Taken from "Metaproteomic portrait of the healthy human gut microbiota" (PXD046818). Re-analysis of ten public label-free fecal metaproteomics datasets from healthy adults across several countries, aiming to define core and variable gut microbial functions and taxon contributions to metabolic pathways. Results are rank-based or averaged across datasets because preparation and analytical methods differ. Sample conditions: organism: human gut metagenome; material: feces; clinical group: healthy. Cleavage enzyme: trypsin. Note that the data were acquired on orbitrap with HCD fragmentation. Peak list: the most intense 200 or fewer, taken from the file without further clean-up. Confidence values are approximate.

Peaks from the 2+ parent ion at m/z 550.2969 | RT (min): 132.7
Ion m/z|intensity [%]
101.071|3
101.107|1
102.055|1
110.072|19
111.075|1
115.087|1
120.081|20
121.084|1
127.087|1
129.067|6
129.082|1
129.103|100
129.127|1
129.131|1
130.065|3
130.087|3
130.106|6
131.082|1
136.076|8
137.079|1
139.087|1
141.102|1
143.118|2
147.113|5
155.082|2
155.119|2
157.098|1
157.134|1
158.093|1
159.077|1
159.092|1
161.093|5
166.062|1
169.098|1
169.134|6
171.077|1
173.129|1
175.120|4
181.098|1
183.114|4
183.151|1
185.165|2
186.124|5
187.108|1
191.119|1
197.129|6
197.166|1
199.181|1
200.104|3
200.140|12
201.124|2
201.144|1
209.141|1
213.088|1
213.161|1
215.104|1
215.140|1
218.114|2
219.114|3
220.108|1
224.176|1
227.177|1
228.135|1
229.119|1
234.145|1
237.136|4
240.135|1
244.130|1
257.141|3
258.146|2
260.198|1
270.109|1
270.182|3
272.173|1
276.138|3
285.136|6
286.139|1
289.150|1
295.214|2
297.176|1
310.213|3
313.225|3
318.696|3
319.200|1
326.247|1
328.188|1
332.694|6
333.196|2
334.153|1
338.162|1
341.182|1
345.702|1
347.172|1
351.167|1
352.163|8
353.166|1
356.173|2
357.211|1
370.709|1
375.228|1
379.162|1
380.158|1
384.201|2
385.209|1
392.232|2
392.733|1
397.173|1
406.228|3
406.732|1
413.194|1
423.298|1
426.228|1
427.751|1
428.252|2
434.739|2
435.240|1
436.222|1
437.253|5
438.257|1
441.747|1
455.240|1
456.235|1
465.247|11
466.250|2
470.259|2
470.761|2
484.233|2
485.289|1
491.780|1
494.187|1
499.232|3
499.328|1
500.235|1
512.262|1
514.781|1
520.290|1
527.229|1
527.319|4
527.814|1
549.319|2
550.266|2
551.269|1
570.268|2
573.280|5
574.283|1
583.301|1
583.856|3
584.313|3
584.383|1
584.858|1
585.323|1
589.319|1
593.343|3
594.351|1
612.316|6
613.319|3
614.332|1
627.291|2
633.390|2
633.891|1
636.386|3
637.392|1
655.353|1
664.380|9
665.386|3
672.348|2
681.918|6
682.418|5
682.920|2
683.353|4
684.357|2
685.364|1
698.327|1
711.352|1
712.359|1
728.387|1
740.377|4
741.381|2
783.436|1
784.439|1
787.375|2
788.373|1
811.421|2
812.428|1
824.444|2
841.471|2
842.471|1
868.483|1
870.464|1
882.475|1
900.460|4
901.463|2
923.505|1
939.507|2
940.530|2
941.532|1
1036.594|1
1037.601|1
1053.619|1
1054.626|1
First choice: AKLDVHFAGAA - confident, 99%
Error: -2.7 ppm
Matched intensity: 33%
Bonds covered: 9 of 10
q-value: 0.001
Peptide ends: one end was not made by the enzyme
Peak annotations: 101.107 is imm K, 110.072 is imm H, 111.075 is imm H isotope, 120.081 is imm F, 121.084 is imm F isotope, 161.093 is y2, 183.114 is b2-NH3, 200.104 is y3-H2O, 200.140 is b2, 201.144 is b2 isotope, 218.114 is y3, 276.138 is int. FAG, 289.150 is y4, 295.214 is b3-H2O, 313.225 is b3, 328.188 is int. LDV, 332.694 is b6^2+, 333.196 is b6^2+ isotope, 347.172 is int. FAGA, 352.163 is int. DVH, 353.166 is int. DVH isotope, 356.173 is int. HFA, 406.228 is b7^2+, 406.732 is b7^2+ isotope, 413.194 is int. HFAG, 428.252 is b4, 436.222 is y5, 441.747 is b8^2+, 455.240 is int. VHFA, 465.247 is int. LDVH, 466.250 is int. LDVH isotope, 470.259 is b9^2+, 470.761 is b9^2+ isotope, 499.232 is int. DVHF, 499.328 is a5, 500.235 is int. DVHF isotope, 514.781 is y10^2+, 527.319 is b5, 573.280 is y6, 574.283 is y6 isotope, 636.386 is a6, 637.392 is a6 isotope, 664.380 is b6, 665.386 is b6 isotope, 672.348 is y7, 787.375 is y8, 788.373 is y8 isotope, 900.460 is y9, 901.463 is y9 isotope, 939.507 is b9